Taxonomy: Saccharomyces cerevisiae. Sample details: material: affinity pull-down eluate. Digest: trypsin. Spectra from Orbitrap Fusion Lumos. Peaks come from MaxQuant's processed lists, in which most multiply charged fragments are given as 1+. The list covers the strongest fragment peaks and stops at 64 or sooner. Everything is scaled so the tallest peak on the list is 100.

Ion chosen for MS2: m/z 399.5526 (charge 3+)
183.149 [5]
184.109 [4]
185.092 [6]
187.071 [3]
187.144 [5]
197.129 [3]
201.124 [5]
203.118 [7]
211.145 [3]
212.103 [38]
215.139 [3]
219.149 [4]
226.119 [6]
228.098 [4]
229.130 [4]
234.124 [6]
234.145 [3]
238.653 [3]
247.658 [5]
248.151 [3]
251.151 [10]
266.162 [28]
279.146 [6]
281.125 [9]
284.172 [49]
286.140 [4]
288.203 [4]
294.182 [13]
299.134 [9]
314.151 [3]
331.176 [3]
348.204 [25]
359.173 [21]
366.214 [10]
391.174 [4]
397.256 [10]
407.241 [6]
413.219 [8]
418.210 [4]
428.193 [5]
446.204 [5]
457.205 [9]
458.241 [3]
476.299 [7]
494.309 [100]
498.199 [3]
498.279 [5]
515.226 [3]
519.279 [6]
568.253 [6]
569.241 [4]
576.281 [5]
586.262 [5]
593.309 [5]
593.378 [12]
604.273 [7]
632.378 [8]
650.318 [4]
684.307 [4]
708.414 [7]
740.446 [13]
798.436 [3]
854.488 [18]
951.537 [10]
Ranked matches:
- ASSPNFVPLHK, 0.99
Modified residues: none
Molecular formula: C55H85N15O15
Theoretical neutral mass: 1195.6350 Da
Intensity explained: 70%
Bond coverage: 7 of 10
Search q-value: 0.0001
Protein match: Exportin-T (LOS1, P33418)
Peak labels:
183.149 [5] internal PL-CO
184.109 [4] internal PN-CO
185.092 [6] internal SP
187.071 [3] ?
187.144 [5] ?
197.129 [3] internal VP
201.124 [5] ?
203.118 [7] ?
211.145 [3] internal PL
212.103 [38] internal PN
215.139 [3] ?
219.149 [4] ?
226.119 [6] ?
228.098 [4] b(3)-H2O
229.130 [4] ?
234.124 [6] ?
234.145 [3] ?
238.653 [3] ?
247.658 [5] y(4)^2
248.151 [3] ?
251.151 [10] internal LH
266.162 [28] y(2)-H2O
279.146 [6] ?
281.125 [9] internal SPN-H2O
284.172 [49] y(2)
286.140 [4] ?
288.203 [4] ?
294.182 [13] ?
299.134 [9] internal SPN
314.151 [3] ?
331.176 [3] ?
348.204 [25] internal PLH
359.173 [21] internal PNF
366.214 [10] ?
391.174 [4] ?
397.256 [10] y(3)
407.241 [6] ?
413.219 [8] ?
418.210 [4] ?
428.193 [5] ?
446.204 [5] internal SPNF
457.205 [9] b(5)
458.241 [3] internal PNFV
476.299 [7] y(4)-H2O
494.309 [100] y(4)
498.199 [3] ?
498.279 [5] ?
515.226 [3] ?
519.279 [6] ?
568.253 [6] ?
569.241 [4] ?
576.281 [5] a(6)
586.262 [5] b(6)-H2O
593.309 [5] ?
593.378 [12] y(5)
604.273 [7] b(6)
632.378 [8] ?
650.318 [4] ?
684.307 [4] ?
708.414 [7] ?
740.446 [13] y(6)
798.436 [3] ?
854.488 [18] y(7)
951.537 [10] y(8)